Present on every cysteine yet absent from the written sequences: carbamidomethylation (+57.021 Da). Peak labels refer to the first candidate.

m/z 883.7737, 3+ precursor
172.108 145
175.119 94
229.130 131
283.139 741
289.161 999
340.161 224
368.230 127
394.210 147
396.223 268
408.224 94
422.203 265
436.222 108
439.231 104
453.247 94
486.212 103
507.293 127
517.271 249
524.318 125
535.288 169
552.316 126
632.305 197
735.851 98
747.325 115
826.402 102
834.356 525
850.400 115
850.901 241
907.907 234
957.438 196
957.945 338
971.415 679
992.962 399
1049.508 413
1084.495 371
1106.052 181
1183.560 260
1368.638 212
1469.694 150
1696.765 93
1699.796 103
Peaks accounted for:
175.12 y1
283.14 int PGQ
289.16 y2
340.16 int GPGQ
396.22 int PGQI
422.20 b5-NH3
439.23 b5
486.21 y8++
517.27 y4
524.32 a6
535.29 b6-NH3
552.32 b6
632.31 y5
747.33 y6
834.36 y7
850.40 y15++
907.91 y16++
957.44 y17++
957.95 y17++ 13C
971.42 y8
992.96 y18++
1049.51 y19++
1084.50 y9
1106.05 y20++
1183.56 y10
1368.64 y12
1469.69 y13
1699.80 y15
First choice: VGPGQILAVDTETGQVLHSDDIDNR (0.99)
Modified residues: none
Mass error: -1.9 ppm
Bonds covered: 17 of 24
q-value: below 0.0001
Protein match: Glutamate synthase [NADPH] large chain (gltB, Q9HUD5)
Protein's organism: Pseudomonas aeruginosa
Measured neutral mass: 2648.299 Da

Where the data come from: This sample is of Pseudomonas aeruginosa PAO1 origin. Recorded for this sample: material: cells; medium: M9 minimal medium; time: 16 h (mid-log phase). Digest: trypsin. Instrument used: Q Exactive.